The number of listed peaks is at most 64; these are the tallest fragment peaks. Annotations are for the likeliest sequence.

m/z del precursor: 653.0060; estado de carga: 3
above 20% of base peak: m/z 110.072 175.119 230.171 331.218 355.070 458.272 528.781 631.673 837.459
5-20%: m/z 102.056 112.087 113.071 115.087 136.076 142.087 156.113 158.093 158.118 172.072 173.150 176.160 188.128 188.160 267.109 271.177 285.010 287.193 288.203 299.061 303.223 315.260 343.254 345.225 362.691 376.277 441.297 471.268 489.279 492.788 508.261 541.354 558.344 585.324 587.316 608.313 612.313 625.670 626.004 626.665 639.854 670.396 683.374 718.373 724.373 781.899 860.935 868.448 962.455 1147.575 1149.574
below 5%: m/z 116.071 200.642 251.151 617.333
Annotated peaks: 175.12 (y1 +R), 288.20 (y2 +L), 331.22 (b1 +[TMT6plex]-T), 541.35 (b3 +PL), 670.40 (b4 +E), 471.27 (b6^2+ +RD), 528.78 (b7^2+ +D), 585.32 (b8^2+ +L), 718.37 (b10^2+ +HE), 158.09 (y1-17), 271.18 (y2-17), 458.27 (y4-64), 587.32 (y5-64), 724.37 (y6-64), 837.46 (y7-64), 303.22 (a1), 631.67 (p-64^3+), 102.06 (immonium E), 110.07 (immonium H), 112.09 (immonium R-17), 230.17 (tag ion)
Candidate: [TMT6plex]-TPLERDDLHESM[Oxidation]LR
Estimated confidence: secure, 99%
Modifications: a TMT 6/10/11-plex tag on the N-terminus and oxidation on M12
Calculated monoisotopic mass: 1955.9938 Da
Explained intensity: 55%
Bond coverage: 9 of 13
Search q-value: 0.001
Protein match: Dystonin (Dst, Q91ZU6)
Species: Mus musculus
Order not fixed by the main ion series: P2-L3, R5-D6, H9-E10, S11-M12

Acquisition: Sample organism: Mus musculus. Conditions of this sample: strain: C57BL/6 background; material: tibialis anterior muscle; health: mixed: healthy and Duchenne muscular dystrophy models; time: 16 weeks of age; multiplexed genotypes: wild type, mdx, mdx52 (3 mice each); fraction: IEF fraction 67. Protease used: trypsin. The mass spectrometer used was Q Exactive, with HCD as the fragmentation method.